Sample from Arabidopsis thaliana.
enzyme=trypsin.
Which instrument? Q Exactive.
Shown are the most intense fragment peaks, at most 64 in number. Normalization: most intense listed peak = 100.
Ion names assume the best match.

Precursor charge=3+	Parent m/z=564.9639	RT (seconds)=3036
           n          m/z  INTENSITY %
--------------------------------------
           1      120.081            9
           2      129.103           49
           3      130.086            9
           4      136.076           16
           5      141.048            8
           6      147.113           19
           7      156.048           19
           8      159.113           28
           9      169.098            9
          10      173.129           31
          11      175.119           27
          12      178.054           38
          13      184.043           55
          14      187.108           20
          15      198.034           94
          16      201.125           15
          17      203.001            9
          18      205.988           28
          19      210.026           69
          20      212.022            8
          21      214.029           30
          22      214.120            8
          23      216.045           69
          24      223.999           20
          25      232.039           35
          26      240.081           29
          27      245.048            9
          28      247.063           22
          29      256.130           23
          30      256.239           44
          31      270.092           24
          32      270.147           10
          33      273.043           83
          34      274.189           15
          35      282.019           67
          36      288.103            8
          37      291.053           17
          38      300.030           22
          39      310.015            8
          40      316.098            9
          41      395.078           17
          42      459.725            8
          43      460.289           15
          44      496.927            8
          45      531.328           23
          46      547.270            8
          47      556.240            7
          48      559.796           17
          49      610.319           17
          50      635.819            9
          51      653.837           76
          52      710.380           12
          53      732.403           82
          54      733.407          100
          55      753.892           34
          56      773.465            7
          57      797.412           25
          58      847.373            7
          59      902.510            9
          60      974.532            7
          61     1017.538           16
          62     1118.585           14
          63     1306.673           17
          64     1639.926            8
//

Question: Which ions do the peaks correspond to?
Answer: a2 (159.113) | b2-H2O (169.098) | y1 (175.119) | b2 (187.108) | b3-H2O (256.130) | y2 (274.189) | y4 (460.289) | y5 (531.328) | y10^2+ (559.796) | y11^2+ (610.319) | y12^2+ (653.837) | y13^2+ (710.380) | y14^2+ (753.892) | y7 (773.465) | y15^2+ (797.412) | y8 (902.510) | y9 (1017.538) | y10 (1118.585) | y12 (1306.673)

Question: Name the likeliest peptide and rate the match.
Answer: VSSISTTDENKASVVR (very high, 99%)